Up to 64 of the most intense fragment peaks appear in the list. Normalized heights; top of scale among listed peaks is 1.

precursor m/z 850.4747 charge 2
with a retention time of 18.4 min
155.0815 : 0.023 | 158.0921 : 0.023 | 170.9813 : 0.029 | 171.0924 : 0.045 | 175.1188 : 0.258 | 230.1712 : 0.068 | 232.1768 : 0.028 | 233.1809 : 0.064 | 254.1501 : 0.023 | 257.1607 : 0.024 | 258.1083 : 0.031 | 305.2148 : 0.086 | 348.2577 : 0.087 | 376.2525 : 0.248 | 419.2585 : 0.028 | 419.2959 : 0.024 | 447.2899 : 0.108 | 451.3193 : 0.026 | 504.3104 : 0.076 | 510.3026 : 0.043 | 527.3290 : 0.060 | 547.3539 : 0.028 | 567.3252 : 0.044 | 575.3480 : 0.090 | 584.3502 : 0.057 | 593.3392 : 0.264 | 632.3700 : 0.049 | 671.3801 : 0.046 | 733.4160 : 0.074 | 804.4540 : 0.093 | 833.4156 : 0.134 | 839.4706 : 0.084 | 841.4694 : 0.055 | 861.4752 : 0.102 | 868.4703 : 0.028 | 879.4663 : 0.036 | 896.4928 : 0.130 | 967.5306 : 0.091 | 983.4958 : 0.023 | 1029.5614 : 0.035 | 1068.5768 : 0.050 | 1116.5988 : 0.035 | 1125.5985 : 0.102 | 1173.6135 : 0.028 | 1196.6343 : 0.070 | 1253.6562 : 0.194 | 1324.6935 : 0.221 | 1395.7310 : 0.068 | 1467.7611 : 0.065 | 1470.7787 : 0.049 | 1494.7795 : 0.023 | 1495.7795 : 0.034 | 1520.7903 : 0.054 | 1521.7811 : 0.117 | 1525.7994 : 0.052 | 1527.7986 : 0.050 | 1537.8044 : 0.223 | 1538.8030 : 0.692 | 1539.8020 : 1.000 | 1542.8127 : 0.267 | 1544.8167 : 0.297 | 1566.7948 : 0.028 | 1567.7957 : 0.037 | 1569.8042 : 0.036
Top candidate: (+304.21)-AAGAGTAGPASGPGVVR
P(correct): 0.99
Modified residues: a TMTpro tag on the N-terminus; Elemental formula: C66[13C]7H123N21[15N]2O23; Calculated mass: 1698.9338 Da; Matched intensity: 42%; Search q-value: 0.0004; Taxon: Homo sapiens; Precursor neutral mass: 1698.935 Da; Order not fixed by the main ion series: P9-A10, P13-V16
Peak identities: 155.0815 -> int GP, 158.0921 -> y1-NH3, 175.1188 -> y1, 254.1501 -> int PGV, 257.1607 -> y2-NH3, 305.2148 -> cleaved tag, 348.2577 -> a1, 376.2525 -> b1, 419.2959 -> a2, 447.2899 -> b2, 504.3104 -> b3, 510.3026 -> y5-NH3, 527.3290 -> y5, 547.3539 -> a4, 567.3252 -> y6-NH3, 575.3480 -> b4, 584.3502 -> y6, 632.3700 -> b5, 671.3801 -> y7, 733.4160 -> b6, 804.4540 -> b7, 839.4706 -> y9, 841.4694 -> precursor-H2O 2+, 861.4752 -> b8, 879.4663 -> y10-NH3, 896.4928 -> y10, 967.5306 -> y11, 1029.5614 -> b10, 1068.5768 -> y12, 1116.5988 -> b11, 1125.5985 -> y13, 1173.6135 -> b12, 1196.6343 -> y14, 1253.6562 -> y15, 1324.6935 -> y16

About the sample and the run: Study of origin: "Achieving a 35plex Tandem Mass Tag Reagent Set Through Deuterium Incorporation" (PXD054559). organism=Homo sapiens. Sample details: material: cells. Protease used: trypsin. Method used for fragmentation: HCD.